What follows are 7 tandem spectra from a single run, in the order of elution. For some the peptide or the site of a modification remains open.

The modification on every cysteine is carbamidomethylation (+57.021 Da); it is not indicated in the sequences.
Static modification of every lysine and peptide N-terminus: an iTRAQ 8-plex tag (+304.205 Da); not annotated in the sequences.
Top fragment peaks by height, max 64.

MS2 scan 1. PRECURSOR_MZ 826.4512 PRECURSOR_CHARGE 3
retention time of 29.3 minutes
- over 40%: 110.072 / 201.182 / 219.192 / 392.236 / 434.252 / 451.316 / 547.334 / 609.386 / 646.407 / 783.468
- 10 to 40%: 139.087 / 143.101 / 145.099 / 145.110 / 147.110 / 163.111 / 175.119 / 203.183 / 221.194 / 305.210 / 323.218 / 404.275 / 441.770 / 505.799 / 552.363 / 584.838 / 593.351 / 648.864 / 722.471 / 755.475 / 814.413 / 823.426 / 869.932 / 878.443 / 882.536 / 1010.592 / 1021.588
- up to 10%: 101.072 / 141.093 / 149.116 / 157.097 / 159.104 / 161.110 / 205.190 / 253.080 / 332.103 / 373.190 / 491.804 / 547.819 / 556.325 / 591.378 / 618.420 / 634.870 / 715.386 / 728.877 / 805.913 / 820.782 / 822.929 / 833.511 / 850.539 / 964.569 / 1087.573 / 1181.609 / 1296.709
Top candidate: EIVHVQTGQCGNQIGTK (moderate)
Fragment ions:
y1	451.32
y2	552.36
y3	609.39
y4	722.47
y5	850.54
y6	964.57
y7	1021.59
y8	1181.61
b1	434.25
b2	547.33
b3	646.41
b4	783.47
b4^2+	392.24
b5	882.54
b5^2+	441.77
b6	1010.59
b6^2+	505.80
b7^2+	556.33
b8^2+	584.84
b9	1296.71
b9^2+	648.86
b10^2+	728.88
b12^2+	814.41
b13^2+	878.44
y3-H2O	591.38
y5-NH3	833.51
b7-NH3^2+	547.82
b12-NH3^2+	805.91
b13-NH3^2+	869.93
a3	618.42
a4	755.48
precursor-NH3^3+	820.78
internal CGN	332.10
imm Q	101.07
imm H	110.07
intact tag	305.21

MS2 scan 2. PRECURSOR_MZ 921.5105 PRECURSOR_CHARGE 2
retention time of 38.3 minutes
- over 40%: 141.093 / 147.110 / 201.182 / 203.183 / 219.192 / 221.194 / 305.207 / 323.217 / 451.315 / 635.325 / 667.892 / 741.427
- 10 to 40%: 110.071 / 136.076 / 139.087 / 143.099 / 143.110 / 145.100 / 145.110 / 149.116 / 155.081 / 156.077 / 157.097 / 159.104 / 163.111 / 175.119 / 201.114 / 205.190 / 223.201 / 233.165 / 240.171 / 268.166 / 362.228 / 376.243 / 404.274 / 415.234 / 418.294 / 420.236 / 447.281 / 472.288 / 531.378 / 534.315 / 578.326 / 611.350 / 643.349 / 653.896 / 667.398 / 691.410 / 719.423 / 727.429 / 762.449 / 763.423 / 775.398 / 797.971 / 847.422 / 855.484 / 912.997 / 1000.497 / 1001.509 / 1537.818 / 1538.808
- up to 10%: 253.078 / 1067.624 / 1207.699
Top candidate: AAMLAAQDVSEK (low)
Fragment ions:
y1	451.32
y3	667.40
b1	376.24
b2	447.28
b3	578.33
b4	691.41
b5	762.45
precursor-NH3^2+	913.00

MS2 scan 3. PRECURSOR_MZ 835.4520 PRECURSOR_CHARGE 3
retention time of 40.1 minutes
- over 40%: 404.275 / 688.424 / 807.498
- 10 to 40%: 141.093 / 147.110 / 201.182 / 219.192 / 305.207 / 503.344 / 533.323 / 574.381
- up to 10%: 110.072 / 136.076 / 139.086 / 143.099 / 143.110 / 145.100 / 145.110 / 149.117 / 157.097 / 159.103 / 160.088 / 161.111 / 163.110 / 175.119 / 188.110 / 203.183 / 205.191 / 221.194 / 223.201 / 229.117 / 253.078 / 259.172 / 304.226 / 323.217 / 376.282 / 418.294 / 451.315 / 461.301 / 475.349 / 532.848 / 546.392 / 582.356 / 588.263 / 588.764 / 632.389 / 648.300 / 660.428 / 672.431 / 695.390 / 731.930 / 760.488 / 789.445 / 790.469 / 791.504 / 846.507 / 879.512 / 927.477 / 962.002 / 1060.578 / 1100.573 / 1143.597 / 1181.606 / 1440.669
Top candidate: LDVKPWDDETDMK (high)
Monoisotopic mass: 2503.3397 Da
Mass error: -2.2 ppm
Fragment ions:
y1	451.32
y2	582.36
y5	927.48
y9	1440.67
b1	418.29
b2	533.32
b3	632.39
b4^2+	532.85
b7^2+	731.93
b8^2+	789.45
b11^2+	962.00

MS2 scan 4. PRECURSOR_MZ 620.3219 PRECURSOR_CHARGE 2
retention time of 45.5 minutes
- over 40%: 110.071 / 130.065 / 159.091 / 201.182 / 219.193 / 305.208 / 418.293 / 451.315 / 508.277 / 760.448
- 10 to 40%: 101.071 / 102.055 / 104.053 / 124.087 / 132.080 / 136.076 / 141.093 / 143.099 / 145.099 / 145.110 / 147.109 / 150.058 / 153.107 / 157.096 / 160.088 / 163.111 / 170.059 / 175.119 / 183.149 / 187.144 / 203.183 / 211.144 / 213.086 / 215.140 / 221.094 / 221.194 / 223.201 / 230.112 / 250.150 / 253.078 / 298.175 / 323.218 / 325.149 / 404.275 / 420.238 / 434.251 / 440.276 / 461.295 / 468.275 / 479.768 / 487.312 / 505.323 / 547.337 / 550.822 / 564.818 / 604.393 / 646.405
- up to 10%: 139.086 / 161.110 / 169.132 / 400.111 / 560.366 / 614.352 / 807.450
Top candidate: LEVNMQAM (moderate)
Fragment ions:
y1	150.06
y2	221.09
b1	418.29
b2	547.34
b3	646.41
b4	760.45
imm Q	101.07
imm E	102.06
imm M	104.05

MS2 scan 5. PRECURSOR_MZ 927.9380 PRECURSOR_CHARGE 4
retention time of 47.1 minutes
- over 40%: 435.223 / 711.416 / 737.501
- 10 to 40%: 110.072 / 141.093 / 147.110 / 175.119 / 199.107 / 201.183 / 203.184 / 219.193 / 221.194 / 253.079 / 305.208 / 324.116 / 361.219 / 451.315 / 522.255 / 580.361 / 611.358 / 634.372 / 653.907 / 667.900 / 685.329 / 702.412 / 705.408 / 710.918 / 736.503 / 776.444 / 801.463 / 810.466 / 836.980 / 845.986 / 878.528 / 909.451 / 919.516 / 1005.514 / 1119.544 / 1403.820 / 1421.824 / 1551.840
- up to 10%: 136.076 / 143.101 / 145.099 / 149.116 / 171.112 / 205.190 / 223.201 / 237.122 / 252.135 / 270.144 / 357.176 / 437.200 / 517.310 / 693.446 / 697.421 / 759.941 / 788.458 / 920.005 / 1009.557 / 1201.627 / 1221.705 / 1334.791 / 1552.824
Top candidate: SIEAAGGDAGSSNTDDFGSHMCNIMGQLEK isolated at M+1 (moderate)
Fragment ions:
y1	451.32
y2	580.36
y3	693.45
y5	878.53
y6	1009.56
b3	634.37
b4	705.41
b5	776.44
b8	1005.51
imm H	110.07

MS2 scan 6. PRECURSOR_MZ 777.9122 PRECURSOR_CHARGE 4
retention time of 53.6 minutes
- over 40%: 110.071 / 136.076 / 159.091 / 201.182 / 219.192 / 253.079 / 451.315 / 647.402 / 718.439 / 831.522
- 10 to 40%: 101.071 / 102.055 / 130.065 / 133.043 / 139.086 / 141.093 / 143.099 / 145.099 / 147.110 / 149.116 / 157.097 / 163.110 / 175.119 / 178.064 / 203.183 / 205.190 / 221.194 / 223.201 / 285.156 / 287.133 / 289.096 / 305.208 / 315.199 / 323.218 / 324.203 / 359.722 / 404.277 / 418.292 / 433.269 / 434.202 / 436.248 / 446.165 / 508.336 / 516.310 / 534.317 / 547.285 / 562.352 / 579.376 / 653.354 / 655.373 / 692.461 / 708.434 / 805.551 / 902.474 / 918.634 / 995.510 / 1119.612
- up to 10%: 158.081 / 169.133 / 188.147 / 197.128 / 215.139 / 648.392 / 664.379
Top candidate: GATLAICQWGFDDEANHLLLQK (very high)
Monoisotopic mass: 3107.6324 Da
Mass error: -4.1 ppm
Fragment ions:
y1	451.32
y2	579.38
y3	692.46
y4	805.55
y5	918.63
y13^2+	902.47
y14^2+	995.51
b2	433.27
b3	534.32
b4	647.40
b5	718.44
b6	831.52
b8	1119.61
y2-NH3	562.35
b3-H2O	516.31
imm Q	101.07
imm E	102.06
imm H	110.07
imm C(cam)	133.04
imm W	159.09

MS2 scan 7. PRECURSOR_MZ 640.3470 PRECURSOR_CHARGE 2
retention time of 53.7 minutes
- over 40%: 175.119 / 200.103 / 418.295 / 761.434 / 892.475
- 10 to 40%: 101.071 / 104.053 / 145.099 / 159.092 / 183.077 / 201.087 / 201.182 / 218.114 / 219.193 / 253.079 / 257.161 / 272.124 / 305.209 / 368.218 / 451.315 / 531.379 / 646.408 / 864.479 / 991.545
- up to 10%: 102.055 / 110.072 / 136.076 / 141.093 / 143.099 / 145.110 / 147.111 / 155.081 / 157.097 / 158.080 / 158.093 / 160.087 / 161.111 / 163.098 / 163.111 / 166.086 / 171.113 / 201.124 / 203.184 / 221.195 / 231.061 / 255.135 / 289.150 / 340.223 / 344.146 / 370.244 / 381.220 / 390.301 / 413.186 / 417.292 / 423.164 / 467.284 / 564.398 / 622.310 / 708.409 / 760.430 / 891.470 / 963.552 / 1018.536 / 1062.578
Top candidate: LIDDMVAQA (very high)
Monoisotopic mass: 1278.6796 Da
Mass error: -0.2 ppm
Fragment ions:
y2	218.11
y3	289.15
b1	418.30
b2	531.38
b3	646.41
b4	761.43
b5	892.48
b6	991.55
b7	1062.58
y2-H2O	200.10
y2-NH3	201.09
y3-NH3	272.12
a1	390.30
a5	864.48
a6	963.55
internal VA	171.11
internal DD	231.06
internal IDD	344.15
imm Q	101.07
imm M	104.05

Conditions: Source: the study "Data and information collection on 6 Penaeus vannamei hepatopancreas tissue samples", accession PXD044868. Sample species: Penaeus vannamei. Experimental condition: material: hepatopancreas; treatment: white spot syndrome virus infection; time: 12 h post infection. The digesting enzyme was trypsin. Measurements were performed with Q Exactive HF as the instrument.